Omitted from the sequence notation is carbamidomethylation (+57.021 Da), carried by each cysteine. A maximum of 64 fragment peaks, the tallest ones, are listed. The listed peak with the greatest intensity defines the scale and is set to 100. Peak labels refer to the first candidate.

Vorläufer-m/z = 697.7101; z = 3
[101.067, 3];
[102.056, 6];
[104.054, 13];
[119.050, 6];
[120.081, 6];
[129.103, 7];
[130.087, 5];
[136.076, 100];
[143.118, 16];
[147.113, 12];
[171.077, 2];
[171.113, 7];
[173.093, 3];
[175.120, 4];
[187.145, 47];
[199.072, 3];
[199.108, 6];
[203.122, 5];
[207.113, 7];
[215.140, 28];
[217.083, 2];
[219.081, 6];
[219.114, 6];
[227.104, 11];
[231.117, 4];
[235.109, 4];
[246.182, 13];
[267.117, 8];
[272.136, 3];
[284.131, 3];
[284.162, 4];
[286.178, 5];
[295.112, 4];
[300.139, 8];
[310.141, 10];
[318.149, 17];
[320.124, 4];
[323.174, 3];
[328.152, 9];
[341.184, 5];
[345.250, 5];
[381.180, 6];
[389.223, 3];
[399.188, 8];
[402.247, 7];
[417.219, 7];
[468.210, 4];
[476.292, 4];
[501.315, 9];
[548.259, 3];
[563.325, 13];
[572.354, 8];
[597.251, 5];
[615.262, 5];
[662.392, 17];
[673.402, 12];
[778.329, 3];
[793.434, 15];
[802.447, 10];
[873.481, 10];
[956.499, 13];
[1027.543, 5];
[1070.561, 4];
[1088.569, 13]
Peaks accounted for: y1 +R = 175.120; y3 +IN = 402.247; y4 +V = 501.315; y5 +A = 572.354; y6 +T = 673.402; y7 +E = 802.447; y8 +A = 873.481; y11 +GSA = 1088.569; b2 +GI = 171.113; y2-NH3 = 272.136; y11-H2O = 1070.561; b4-H2O = 341.184; a2 = 143.118; imm E = 102.056; imm F = 120.081
Best candidate: GISTLVFDGIGSAAETAVINR, good
PTMs: none
Formula: C91H151N25O31
Calculated monoisotopic mass: 2090.1008 Da
Bonds covered: 9 of 20
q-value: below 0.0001
Source protein: Alcohol dehydrogenase, iron-dependent (FUT82_01120, A0A0B7GWS6)
Measured neutral mass: 2090.108 Da
Order taken from the database: G1-I2, S3-I10, G11-A13, I19-N20
Likely interfering peptide: TLAPETASEYAYMVSMVVK (3+), giving y1 = 147.113; b2 = 215.140; y2 = 246.182; b3 = 286.178; y3 = 345.250; y4 = 476.292; y5 = 563.325; y6 = 662.392; y7 = 793.434; y8 = 956.499

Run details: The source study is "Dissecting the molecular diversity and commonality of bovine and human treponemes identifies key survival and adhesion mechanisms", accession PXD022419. Protease used: trypsin. Instrument: Q Exactive.